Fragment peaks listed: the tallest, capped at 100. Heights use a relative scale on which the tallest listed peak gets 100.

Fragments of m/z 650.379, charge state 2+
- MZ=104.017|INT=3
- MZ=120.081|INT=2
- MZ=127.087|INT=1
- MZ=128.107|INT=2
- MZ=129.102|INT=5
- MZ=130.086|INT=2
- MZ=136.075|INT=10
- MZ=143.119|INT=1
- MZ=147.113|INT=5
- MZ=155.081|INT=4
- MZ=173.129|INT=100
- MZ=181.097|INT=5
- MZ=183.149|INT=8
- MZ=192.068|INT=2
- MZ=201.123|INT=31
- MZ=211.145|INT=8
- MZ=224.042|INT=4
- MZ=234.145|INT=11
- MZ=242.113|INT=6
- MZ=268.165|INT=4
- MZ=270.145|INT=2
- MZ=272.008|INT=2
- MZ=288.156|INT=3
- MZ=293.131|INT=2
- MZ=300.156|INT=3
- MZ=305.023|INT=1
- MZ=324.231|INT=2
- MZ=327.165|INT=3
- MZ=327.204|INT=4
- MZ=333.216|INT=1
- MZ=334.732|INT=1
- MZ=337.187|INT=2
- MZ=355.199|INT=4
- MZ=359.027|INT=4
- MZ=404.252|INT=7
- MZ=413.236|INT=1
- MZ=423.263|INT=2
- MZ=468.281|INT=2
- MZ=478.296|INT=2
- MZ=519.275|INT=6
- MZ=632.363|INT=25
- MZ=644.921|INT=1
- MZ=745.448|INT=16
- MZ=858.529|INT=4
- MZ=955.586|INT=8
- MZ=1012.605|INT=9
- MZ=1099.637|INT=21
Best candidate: SLSGPLILDAVSK
Conf.: 0.99
Elemental formula: C58H102N14O19 | Theoretical neutral mass: 1298.7446 Da | Matched intensity: 85% | Cleavages seen: 11 of 12 | Source protein: Probable L-serine dehydratase, alpha chain (sdaAA, O34607) | Residues: 83-95
Fragment assignments: {"int(GP-28)": 127.087, "y1-18": 129.102, "y1-17": 130.086, "y1": 147.113, "int(GP)": 155.081, "a2": 173.129, "int(PL-28)": 183.149, "b2": 201.123, "int(PL)": 211.145, "y2": 234.145, "int(SGP)": 242.113, "int(GPL)": 268.165, "b3-18": 270.145, "b3": 288.156, "int(LDA)": 300.156, "int(PLI)": 324.231, "b4-18": 327.165, "y3": 333.216, "int(LSGP)": 355.199, "y4": 404.252, "y9^2": 478.296, "y5": 519.275, "y6": 632.363, "y7": 745.448, "y8": 858.529, "y9": 955.586, "y10": 1012.605, "y11": 1099.637}

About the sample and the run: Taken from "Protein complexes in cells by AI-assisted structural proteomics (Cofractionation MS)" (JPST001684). Sample organism: Bacillus subtilis subsp. subtilis str. 168. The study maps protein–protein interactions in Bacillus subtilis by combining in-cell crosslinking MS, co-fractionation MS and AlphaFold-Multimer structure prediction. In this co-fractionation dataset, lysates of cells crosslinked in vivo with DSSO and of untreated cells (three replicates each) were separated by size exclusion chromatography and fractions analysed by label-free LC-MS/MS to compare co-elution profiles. Experimental condition: strain: 168. The digestion used trypsin. Data were collected on Q Exactive.